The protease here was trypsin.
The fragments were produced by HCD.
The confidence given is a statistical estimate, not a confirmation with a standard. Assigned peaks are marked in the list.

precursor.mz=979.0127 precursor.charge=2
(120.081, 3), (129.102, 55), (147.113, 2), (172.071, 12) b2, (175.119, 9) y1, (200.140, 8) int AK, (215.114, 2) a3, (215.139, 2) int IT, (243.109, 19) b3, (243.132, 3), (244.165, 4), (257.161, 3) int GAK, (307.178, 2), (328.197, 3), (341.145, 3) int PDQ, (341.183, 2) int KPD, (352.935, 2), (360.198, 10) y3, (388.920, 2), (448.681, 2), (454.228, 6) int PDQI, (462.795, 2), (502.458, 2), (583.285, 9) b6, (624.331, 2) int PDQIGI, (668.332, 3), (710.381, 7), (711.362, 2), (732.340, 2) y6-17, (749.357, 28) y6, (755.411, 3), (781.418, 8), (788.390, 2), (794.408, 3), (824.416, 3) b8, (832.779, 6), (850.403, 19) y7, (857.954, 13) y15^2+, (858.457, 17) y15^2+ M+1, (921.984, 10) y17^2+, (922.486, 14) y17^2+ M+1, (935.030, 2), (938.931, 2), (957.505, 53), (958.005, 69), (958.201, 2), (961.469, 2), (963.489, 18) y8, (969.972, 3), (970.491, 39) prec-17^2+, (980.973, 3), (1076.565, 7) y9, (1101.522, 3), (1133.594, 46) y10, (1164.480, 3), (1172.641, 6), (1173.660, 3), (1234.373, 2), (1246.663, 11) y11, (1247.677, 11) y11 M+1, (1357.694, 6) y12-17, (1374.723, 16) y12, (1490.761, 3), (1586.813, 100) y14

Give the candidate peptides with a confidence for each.
(+43.01)-AGAKPDQIGIITPYEGQR
Confidence in the match: firm

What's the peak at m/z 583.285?
Ion: b6. m/z: 583.285. Corresponds to the first 6 residues (AGAKPD), charge 1+.

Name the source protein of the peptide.
Regulator of nonsense transcripts 1 (UPF1, Q92900), residues 794 to 811.